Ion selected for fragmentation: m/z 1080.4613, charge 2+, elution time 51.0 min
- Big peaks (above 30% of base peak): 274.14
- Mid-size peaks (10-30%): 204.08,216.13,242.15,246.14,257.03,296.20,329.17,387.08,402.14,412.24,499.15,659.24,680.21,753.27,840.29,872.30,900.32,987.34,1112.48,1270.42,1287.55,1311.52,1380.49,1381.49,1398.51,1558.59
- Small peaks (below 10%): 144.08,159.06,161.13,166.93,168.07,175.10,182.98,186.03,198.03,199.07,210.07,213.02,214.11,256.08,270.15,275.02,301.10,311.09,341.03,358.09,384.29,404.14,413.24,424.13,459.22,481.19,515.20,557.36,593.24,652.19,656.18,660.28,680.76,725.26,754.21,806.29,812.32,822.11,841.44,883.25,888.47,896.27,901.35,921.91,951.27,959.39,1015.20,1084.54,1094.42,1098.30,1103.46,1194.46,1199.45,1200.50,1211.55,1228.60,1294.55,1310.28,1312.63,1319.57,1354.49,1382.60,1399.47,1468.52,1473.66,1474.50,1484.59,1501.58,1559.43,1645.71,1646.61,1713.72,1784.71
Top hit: LC[Carbamidomethyl]LQSPENDHC[Carbamidomethyl]FPDAQSAA
Chance of being right: 0.99
Elemental formula: C89H134N26O33S2
Calculated mass: 2158.9048 Da
Share of listed intensity explained: 31%
Backbone bonds with an ion: 11 of 18
Specificity: one end was not made by the enzyme
Residues whose order the peaks leave open: L1-C2, P6-D9, P13-D14, Q16-S17
Peak assignments: {"274.14": "b2+", "246.14": "a2+", "1558.59": "y14+", "387.08": "b3+", "659.24": "y7+", "1200.50": "y11-H2O+", "358.09": "y4-H2O+", "1645.71": "y15+", "1103.46": "y10+", "806.29": "y8+", "1646.61": "y15+ iso1", "1354.49": "b11+", "1713.72": "b14+", "1559.43": "y14+ iso1", "1473.66": "a12+", "1194.46": "b10+", "161.13": "y2+", "256.08": "b2-H2O+", "1484.59": "b12-NH3+", "515.20": "b4+", "1501.58": "b12+", "1784.71": "b15+", "660.28": "y7+ iso1"}

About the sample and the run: enzyme=trypsin. Acquired with HCD fragmentation. MS2 resolution: low (0.5 m/z tolerance).